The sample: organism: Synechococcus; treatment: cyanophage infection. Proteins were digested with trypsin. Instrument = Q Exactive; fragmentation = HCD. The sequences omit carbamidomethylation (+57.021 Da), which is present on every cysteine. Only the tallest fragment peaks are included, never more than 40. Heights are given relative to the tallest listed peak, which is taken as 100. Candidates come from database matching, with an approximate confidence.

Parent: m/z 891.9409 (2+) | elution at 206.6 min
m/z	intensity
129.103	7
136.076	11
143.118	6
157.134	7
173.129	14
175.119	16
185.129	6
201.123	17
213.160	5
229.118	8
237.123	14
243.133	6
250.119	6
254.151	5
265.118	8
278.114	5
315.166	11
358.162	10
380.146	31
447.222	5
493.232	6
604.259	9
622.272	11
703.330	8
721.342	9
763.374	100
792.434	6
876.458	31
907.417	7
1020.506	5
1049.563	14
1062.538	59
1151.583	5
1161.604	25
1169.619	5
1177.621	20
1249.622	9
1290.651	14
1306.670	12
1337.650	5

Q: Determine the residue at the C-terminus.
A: R, arginine.

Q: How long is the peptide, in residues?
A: A total of 15 residues.

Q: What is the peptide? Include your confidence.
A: TYDLEVWLPGAEAYR
Match confidence: near certain

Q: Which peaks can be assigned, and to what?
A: 175.119 [y1] | 763.374 [y7] | 876.458 [y8] | 1062.538 [y9] | 1161.604 [y10] | 1290.651 [y11] | 265.118 [b2] | 380.146 [b3] | 493.232 [b4] | 622.272 [b5] | 721.342 [b6] | 907.417 [b7] | 1020.506 [b8] | 604.259 [b5-H2O] | 703.330 [b6-H2O] | 237.123 [a2] | 229.118 [int DL] | 243.133 [int LE] | 358.162 [int DLE] | 136.076 [imm Y]
Likely also present: SINYEGAGTVEFLLDR (2+), giving 201.123 [b2] | 315.166 [b3] | 1049.563 [y9] | 1177.621 [y11] | 1306.670 [y12]